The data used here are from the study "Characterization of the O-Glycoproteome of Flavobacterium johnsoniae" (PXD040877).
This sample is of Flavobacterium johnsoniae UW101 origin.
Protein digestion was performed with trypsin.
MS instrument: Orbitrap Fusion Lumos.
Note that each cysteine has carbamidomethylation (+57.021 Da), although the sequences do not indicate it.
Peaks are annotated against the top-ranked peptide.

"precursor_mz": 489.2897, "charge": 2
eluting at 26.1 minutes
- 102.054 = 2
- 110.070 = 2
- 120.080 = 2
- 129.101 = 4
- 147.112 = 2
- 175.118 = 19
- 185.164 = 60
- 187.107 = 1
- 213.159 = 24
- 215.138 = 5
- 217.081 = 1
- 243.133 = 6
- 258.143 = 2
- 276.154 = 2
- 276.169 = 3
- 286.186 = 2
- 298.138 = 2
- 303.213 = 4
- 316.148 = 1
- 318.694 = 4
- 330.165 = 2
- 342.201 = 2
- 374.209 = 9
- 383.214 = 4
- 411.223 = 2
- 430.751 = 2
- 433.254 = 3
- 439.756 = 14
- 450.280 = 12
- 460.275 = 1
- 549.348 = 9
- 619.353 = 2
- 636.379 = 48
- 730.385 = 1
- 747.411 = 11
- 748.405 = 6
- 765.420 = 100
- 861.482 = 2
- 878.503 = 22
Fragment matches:
175.118 → y1 +R
303.213 → y2 +K
450.280 → y3 +F
549.348 → y4 +V
636.379 → y5 +S
318.694 → y5++
765.420 → y6 +E
383.214 → y6++
878.503 → y7 +L
439.756 → y7++
213.159 → b2 +VL
342.201 → b3 +E
286.186 → y2-NH3
433.254 → y3-NH3
619.353 → y5-NH3
747.411 → y6-H2O
374.209 → y6-H2O++
861.482 → y7-NH3
430.751 → y7-H2O++
411.223 → b4-H2O
185.164 → a2
187.107 → SV internal
215.138 → LE-CO internal
217.081 → ES internal
243.133 → LE internal
276.169 → FK internal
298.138 → ESV-H2O internal
316.148 → ESV internal
330.165 → LES internal
102.054 → immonium E
120.080 → immonium F
Possible peptides: {"VLESVFKR": "secure, 99%"}
Mods: none
Calculated monoisotopic mass: 976.5706 Da
Mass error: -5.8 ppm
Bonds covered: 7 of 7
Protein: Peptidoglycan-binding LysM (Fjoh_0246, A5FND2)
Organism: Flavobacterium johnsoniae
Stretches of unproven order: none